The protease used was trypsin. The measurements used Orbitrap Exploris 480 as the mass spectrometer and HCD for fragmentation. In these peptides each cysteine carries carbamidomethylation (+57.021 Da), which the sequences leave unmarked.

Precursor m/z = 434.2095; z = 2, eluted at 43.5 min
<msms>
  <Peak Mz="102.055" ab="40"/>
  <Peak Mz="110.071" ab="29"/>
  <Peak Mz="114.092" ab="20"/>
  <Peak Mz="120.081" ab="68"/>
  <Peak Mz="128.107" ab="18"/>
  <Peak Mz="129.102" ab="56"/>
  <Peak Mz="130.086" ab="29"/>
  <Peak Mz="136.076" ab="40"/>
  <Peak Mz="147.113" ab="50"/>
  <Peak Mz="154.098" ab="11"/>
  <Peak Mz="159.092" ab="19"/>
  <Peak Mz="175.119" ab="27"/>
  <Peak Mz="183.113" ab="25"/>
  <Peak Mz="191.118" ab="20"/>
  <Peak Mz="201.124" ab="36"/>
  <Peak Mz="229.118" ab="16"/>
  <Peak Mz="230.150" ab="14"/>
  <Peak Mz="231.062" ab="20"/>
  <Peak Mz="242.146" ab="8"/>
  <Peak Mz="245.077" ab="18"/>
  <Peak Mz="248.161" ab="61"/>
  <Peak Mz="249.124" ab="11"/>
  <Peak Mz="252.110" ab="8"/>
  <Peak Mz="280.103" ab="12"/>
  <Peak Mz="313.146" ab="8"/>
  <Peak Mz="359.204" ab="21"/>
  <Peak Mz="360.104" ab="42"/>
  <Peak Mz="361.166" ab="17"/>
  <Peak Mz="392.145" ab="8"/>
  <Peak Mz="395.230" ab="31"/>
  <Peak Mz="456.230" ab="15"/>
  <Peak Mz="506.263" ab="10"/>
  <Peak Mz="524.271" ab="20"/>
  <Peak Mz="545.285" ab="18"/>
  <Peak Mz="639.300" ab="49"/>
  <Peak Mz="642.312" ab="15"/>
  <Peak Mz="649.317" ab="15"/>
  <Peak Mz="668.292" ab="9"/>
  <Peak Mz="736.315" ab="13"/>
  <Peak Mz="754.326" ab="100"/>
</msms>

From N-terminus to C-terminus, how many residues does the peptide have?
The peptide is 7 residues long.

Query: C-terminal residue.
Lysine, i.e. K.

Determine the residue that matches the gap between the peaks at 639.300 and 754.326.
gap=115.026; residue=aspartate (D); residue mass=115.027

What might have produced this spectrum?
LDDEFTK [very high, 99%]

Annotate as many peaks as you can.
immonium E: 102.055
immonium F: 120.081
y(1)-H2O: 129.102
y(1)-NH3: 130.086
y(1): 147.113
a(2): 201.124
b(2): 229.118
y(2)-H2O: 230.150
internal DD: 231.062
internal DE: 245.077
y(2): 248.161
internal FT: 249.124
internal DDE: 360.104
internal DEF: 392.145
y(3): 395.230
y(4)-H2O: 506.263
y(4): 524.271
y(5): 639.300
y(6)-H2O: 736.315
y(6): 754.326

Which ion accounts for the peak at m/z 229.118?
m/z 229.118 corresponds to b(2), i.e. the first 2 residues (LD), charge 1+.

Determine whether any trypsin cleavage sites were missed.
None were missed.